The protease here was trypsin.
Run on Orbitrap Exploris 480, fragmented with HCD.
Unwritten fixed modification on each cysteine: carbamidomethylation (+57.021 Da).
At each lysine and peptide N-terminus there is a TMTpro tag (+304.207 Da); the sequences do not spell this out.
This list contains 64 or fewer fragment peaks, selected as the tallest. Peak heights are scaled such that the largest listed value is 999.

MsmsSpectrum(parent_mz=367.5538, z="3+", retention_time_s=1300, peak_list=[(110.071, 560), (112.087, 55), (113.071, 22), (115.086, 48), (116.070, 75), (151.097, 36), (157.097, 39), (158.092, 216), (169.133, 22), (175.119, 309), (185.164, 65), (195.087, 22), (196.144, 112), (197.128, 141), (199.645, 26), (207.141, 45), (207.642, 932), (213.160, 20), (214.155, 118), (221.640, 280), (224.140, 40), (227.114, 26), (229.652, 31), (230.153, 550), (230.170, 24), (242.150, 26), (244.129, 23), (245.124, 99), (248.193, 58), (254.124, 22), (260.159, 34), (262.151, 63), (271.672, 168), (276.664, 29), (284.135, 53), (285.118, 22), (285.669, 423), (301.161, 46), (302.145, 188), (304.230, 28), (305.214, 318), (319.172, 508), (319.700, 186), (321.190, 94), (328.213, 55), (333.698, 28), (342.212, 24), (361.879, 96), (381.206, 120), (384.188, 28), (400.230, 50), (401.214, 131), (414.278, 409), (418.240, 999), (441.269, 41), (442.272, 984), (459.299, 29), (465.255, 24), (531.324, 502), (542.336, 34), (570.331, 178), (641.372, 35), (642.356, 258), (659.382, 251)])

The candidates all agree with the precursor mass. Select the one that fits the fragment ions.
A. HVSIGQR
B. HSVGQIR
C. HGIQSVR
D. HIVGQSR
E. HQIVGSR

E, i.e. HQIVGSR.

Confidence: 99%
Explained peaks:
imm(H): 110.071
imm(R-NH3): 112.087
VG internal: 157.097
y1-NH3: 158.092
y1: 175.119
IV-CO internal: 185.164
IV internal: 213.160
QI-CO internal: 214.155
b1++: 221.640
QI internal: 242.150
VGS internal: 244.129
y2-NH3: 245.124
y2: 262.151
b2-H2O++: 276.664
b2++: 285.669
y3-H2O: 301.161
y3-NH3: 302.145
intact tag: 305.214
y3: 319.172
y6-H2O++: 321.190
b3-NH3++: 333.698
b3++: 342.212
prec-NH3+++: 361.879
y4-H2O: 400.230
y4-NH3: 401.214
a1: 414.278
y4: 418.240
b1: 442.272
y5: 531.324
a2: 542.336
b2: 570.331
y6-H2O: 641.372
y6-NH3: 642.356
y6: 659.382